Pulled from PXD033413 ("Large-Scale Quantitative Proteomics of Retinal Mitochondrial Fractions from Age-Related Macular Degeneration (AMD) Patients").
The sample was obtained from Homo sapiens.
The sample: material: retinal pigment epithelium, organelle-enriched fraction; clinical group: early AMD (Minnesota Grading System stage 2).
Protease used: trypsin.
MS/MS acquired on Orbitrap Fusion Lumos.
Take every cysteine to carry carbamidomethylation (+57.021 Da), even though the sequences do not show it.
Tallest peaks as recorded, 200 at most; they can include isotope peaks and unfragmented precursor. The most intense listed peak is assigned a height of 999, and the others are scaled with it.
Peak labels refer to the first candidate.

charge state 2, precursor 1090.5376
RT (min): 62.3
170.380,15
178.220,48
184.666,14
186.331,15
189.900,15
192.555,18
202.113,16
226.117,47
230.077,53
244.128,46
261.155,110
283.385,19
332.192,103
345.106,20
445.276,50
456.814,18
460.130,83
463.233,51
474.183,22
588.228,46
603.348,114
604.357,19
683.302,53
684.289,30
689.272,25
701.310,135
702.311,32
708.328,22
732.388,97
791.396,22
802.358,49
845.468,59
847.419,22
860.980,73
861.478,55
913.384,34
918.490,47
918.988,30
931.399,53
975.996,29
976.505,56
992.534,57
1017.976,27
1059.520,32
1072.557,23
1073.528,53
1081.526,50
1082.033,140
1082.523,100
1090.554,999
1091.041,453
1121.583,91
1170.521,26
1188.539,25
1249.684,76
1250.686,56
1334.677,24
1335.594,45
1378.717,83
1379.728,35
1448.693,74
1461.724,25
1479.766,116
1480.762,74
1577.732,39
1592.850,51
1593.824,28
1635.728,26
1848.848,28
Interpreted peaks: 230.08 -> b2 | 244.13 -> y2-NH3 | 261.16 -> y2 | 332.19 -> y3 | 345.11 -> b3 | 445.28 -> y4 | 460.13 -> b4 | 474.18 -> internal DDDK | 588.23 -> b5 | 603.35 -> y6 | 604.36 -> y6 isotope | 683.30 -> b6-H2O | 684.29 -> b6-NH3 | 701.31 -> b6 | 702.31 -> b6 isotope | 732.39 -> y7 | 802.36 -> b7 | 845.47 -> y8 | 860.98 -> y15++ | 861.48 -> y15++ isotope | 913.38 -> b8-H2O | 918.49 -> y16++ | 918.99 -> y16++ isotope | 931.40 -> b8 | 976.00 -> y17++ | 976.51 -> y17++ isotope | 992.53 -> y9 | 1081.53 -> precursor-H2O++ | 1082.03 -> precursor-NH3++ | 1121.58 -> y10 | 1170.52 -> b10-H2O | 1188.54 -> b10 | 1249.68 -> y11 | 1250.69 -> y11 isotope | 1335.59 -> b11 | 1378.72 -> y12 | 1379.73 -> y12 isotope | 1448.69 -> b12 | 1479.77 -> y13 | 1480.76 -> y13 isotope | 1577.73 -> b13 | 1592.85 -> y14
Possible identities:
1. NDDDKLTEKEFIEGTLANK - 0.99
Modified residues: none
Molecular formula: C93H150N24O36
Precursor mass error: -1.7 ppm
Matched intensity: 54%
Bond coverage: 15 of 18
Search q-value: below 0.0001
Organism: Homo sapiens
Neutral mass: 2179.061 Da